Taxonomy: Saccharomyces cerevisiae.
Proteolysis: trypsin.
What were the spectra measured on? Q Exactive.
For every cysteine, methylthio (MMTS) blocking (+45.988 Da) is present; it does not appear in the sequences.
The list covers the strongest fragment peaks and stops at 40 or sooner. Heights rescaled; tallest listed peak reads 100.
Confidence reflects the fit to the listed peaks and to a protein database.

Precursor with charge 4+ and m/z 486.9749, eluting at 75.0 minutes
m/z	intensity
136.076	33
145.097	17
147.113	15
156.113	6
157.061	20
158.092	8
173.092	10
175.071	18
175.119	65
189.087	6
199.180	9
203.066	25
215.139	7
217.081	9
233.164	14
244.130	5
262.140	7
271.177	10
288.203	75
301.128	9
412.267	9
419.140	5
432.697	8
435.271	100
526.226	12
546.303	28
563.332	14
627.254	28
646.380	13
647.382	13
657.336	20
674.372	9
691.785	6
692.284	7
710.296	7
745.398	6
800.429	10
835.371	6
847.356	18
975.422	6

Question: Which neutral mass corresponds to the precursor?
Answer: Applying (m/z − 1.00728) × 4 yields 1943.870 Da.

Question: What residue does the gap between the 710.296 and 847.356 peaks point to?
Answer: The match is histidine (H): gap 137.060, residue mass 137.059.

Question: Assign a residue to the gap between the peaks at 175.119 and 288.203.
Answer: The gap equals 113.084 and corresponds to leucine or isoleucine (L/I), which has a residue mass of 113.084.

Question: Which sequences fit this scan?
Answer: SDTDKYHQYDEQFIR - confident, 99%

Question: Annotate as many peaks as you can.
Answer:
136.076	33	imm(Y)
145.097	17	?
147.113	15	?
156.113	6	?
157.061	20	?
158.092	8	y1-NH3
173.092	10	?
175.071	18	a2
175.119	65	y1
189.087	6	int. DT-CO
199.180	9	?
203.066	25	b2
215.139	7	?
217.081	9	int. DT
233.164	14	?
244.130	5	int. DK
262.140	7	?
271.177	10	y2-NH3
288.203	75	y2
301.128	9	int. YH
412.267	9	?
419.140	5	b4
432.697	8	?
435.271	100	y3
526.226	12	?
546.303	28	y4-NH3
563.332	14	y4
627.254	28	b10^2
646.380	13	?
647.382	13	?
657.336	20	?
674.372	9	?
691.785	6	?
692.284	7	b6-H2O
710.296	7	b6
745.398	6	?
800.429	10	?
835.371	6	?
847.356	18	b7
975.422	6	b8

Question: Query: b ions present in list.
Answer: b2, b4, b6, b7, b8 and b10.